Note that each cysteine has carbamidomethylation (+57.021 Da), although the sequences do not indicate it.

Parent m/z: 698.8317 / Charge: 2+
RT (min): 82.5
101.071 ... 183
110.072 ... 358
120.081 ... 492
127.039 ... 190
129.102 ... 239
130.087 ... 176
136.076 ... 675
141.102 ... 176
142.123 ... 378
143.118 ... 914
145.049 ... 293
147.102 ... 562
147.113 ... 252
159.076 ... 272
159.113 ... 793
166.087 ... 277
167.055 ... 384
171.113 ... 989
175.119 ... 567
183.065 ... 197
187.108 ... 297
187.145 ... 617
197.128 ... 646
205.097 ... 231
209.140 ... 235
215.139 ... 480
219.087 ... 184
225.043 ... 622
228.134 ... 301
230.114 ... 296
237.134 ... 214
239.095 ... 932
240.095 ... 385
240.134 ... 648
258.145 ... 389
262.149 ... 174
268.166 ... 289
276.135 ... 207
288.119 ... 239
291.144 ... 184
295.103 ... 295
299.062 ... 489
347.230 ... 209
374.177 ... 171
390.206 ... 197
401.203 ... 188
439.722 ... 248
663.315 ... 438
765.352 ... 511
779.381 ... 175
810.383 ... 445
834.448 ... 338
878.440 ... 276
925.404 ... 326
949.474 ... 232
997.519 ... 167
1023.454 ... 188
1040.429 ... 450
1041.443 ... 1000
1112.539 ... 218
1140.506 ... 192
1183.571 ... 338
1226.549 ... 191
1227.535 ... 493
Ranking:
  VASVDDFSWQSR [0.99]
Chemical formula: C61H89N17O21; Theoretical neutral mass: 1395.6419 Da; Precursor mass error: +5.0 ppm; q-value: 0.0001; Protein: Uncharacterized protein (CHLRE_12g555950v5, A0A2K3D5V4); Protein positions: 1880-1891; Organism: Chlamydomonas reinhardtii; Measured neutral mass: 1395.649 Da
Identified fragments: 171.11 = b2; 143.12 = a2; 240.13 = b3-H2O; 175.12 = y1; 120.08 = F immonium; 1040.43 = y8; 810.38 = y6; 663.32 = y5; 258.15 = b3; 925.40 = y7; 390.21 = y3; 1226.55 = y10; 101.07 = Q immonium; 262.15 = y2

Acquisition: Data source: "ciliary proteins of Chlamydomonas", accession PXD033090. The sample was obtained from Chlamydomonas reinhardtii. The sample: strain: 21gr (CC-1690, mt+); genotype: wild type; material: cilia. Peptides were produced with trypsin as the protease. Spectra from Q Exactive HF, fragmentation method HCD.